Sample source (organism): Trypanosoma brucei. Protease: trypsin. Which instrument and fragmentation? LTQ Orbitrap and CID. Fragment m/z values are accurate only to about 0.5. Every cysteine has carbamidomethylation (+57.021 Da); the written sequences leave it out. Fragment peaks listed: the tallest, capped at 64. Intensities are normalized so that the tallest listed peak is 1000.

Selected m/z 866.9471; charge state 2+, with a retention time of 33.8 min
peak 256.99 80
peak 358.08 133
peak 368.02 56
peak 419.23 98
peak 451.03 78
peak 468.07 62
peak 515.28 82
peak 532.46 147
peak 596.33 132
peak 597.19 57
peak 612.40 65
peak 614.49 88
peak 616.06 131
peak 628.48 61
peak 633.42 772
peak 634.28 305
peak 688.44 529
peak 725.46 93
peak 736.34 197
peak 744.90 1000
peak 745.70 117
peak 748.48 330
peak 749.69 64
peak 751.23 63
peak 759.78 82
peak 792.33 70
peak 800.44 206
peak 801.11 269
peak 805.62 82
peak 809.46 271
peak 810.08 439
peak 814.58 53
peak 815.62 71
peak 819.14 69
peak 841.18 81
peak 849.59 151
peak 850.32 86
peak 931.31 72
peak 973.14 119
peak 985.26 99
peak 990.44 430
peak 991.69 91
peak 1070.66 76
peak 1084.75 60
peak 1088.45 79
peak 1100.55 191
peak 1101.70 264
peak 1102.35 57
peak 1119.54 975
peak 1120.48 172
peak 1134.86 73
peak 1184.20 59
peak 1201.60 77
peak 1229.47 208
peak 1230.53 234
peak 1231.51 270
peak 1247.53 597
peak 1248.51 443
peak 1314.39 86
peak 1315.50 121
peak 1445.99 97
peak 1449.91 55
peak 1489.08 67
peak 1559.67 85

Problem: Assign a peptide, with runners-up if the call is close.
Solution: {"DELKQEELDTLMLR": "near certain"}

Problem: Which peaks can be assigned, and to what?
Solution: 744.90 = y12²⁺ | 1119.54 = y9 | 633.42 = y5 | 1247.53 = y10 | 688.44 = y11²⁺ | 1248.51 = y10 13C | 990.44 = y8 | 748.48 = y6 | 634.28 = y5 13C | 809.46 = y13²⁺ | 1101.70 = y9-H2O | 1230.53 = y10-NH3 | 800.44 = y13-H2O²⁺ | 1100.55 = b9 | 1120.48 = y9 13C | 532.46 = y4 | 358.08 = b3 | 596.33 = b5-H2O | 985.26 = b8 | 419.23 = y3 | 725.46 = b6-H2O | 614.49 = b5 | 515.28 = y4-NH3 | 1201.60 = b10 | 468.07 = b4-H2O